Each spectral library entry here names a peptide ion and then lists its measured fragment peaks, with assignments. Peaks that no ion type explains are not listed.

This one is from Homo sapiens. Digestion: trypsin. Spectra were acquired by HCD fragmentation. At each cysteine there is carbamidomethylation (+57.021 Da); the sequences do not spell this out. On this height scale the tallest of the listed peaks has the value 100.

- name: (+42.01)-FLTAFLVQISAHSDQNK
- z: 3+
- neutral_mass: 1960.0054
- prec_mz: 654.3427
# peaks
  x:120.080 int:56 annotation:imm F
  x:129.102 int:7 annotation:y(1)-H2O
  x:162.091 int:100 annotation:a(1)
  x:173.091 int:13 annotation:TA internal
  x:219.112 int:10 annotation:AF internal
  x:228.133 int:7 annotation:VQ internal
  x:261.157 int:16 annotation:y(2)
  x:275.175 int:86 annotation:a(2)
  x:285.158 int:9 annotation:b(2)-H2O
  x:303.170 int:29 annotation:b(2)
  x:320.160 int:29 annotation:TAF internal
  x:332.197 int:11 annotation:AFL internal
  x:386.207 int:17 annotation:b(3)-H2O
  x:389.218 int:6 annotation:y(3)
  x:404.216 int:12 annotation:b(3)
  x:433.243 int:20 annotation:LTAF internal
  x:457.245 int:10 annotation:b(4)-H2O
  x:555.763 int:8 annotation:y(10)-NH3++
  x:564.273 int:6 annotation:y(10)++
  x:591.273 int:13 annotation:y(5)
  x:613.809 int:22 annotation:y(11)++
  x:622.316 int:8 annotation:b(5)
  x:670.350 int:21 annotation:y(12)++
  x:728.328 int:18 annotation:y(6)
  x:743.884 int:22 annotation:y(13)++
  x:779.400 int:16 annotation:y(14)++
  x:799.368 int:8 annotation:y(7)
  x:829.928 int:26 annotation:y(15)++
  x:886.397 int:56 annotation:y(8)
  x:999.482 int:34 annotation:y(9)
  x:1109.526 int:7 annotation:y(10)-H2O
  x:1110.514 int:20 annotation:y(10)-NH3
  x:1127.540 int:35 annotation:y(10)
  x:1226.607 int:38 annotation:y(11)
  x:1339.701 int:11 annotation:y(12)
Confidence in the match: 99%

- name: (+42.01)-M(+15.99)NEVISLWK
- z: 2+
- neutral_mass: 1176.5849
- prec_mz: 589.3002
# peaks
  x:102.054 int:9 annotation:imm E
  x:129.102 int:21 annotation:y(1)-H2O
  x:130.086 int:18 annotation:y(1)-NH3
  x:147.113 int:51 annotation:y(1)
  x:159.092 int:62 annotation:imm W
  x:173.128 int:10 annotation:IS-CO internal
  x:201.123 int:14 annotation:IS internal
  x:240.098 int:17 annotation:b(2)-CH4SO
  x:286.086 int:30 annotation:b(2)-H2O
  x:287.070 int:16 annotation:b(2)-NH3
  x:316.165 int:13 annotation:y(2)-NH3
  x:333.193 int:100 annotation:y(2)
  x:369.140 int:13 annotation:b(3)-CH4SO
  x:415.128 int:17 annotation:b(3)-H2O
  x:416.113 int:12 annotation:b(3)-NH3
  x:433.138 int:40 annotation:b(3)
  x:446.276 int:16 annotation:y(3)
  x:514.200 int:10 annotation:b(4)-H2O
  x:532.206 int:27 annotation:b(4)
  x:533.309 int:91 annotation:y(4)
  x:557.302 int:10 annotation:prec-CH4SO++
  x:646.393 int:99 annotation:y(5)
  x:714.317 int:9 annotation:b(6)-H2O
  x:745.462 int:70 annotation:y(6)
  x:874.503 int:56 annotation:y(7)
  x:988.546 int:52 annotation:y(8)
Confidence in the match: 99%